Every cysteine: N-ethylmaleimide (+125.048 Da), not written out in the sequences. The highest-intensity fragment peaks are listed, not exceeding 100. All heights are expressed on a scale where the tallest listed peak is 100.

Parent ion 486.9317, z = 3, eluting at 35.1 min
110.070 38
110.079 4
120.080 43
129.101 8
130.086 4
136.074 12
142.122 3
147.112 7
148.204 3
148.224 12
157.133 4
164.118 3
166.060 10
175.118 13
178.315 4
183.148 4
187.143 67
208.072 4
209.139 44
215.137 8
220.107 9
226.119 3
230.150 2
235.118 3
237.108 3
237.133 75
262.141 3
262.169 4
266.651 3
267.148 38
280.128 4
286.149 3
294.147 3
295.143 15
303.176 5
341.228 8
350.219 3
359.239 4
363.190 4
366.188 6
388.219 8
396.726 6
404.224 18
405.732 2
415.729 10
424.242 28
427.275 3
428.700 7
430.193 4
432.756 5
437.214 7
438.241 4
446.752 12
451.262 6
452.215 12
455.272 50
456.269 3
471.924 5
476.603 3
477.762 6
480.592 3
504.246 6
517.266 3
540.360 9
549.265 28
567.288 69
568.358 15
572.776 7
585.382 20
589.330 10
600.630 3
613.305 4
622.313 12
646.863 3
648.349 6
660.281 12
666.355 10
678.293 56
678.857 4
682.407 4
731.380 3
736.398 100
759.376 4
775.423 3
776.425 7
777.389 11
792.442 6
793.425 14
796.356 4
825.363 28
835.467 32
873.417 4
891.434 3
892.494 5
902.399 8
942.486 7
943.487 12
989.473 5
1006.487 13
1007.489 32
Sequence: RIANINQ[-17.0265]VYTQR
Certainty: 70%
Fragment matches:
| m/z | ion |
|---|---|
| 136.074 | Imm-Y |
| 175.118 | y_1 |
| 286.149 | y_2-NH3 |
| 303.176 | y_2 |
| 341.228 | b_3 |
| 388.219 | b_7-H2O 2+ |
| 404.224 | y_3 |
| 427.275 | a_4 |
| 437.214 | y_7-H2O 2+ |
| 438.241 | b_4-NH3 |
| 446.752 | b_8 2+ |
| 455.272 | b_4 |
| 540.360 | a_5 |
| 567.288 | y_4 |
| 568.358 | b_5 |
| 648.349 | y_5-H2O |
| 666.355 | y_5 |
| 682.407 | b_6 |
| 759.376 | y_6-H2O |
| 775.423 | b_7-H2O |
| 777.389 | y_6 |
| 793.425 | b_7 |
| 873.417 | y_7-H2O |
| 891.434 | y_7 |
| 892.494 | b_8 |

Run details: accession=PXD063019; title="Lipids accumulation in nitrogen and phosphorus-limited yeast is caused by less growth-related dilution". Species listed for the study: Yarrowia lipolytica and Rhodotorula toruloides. Sample conditions: strain: IFO0880; material: cells; method: label-free data-dependent acquisition, Orbitrap Fusion Lumos. enzyme=trypsin. Fragmented using HCD.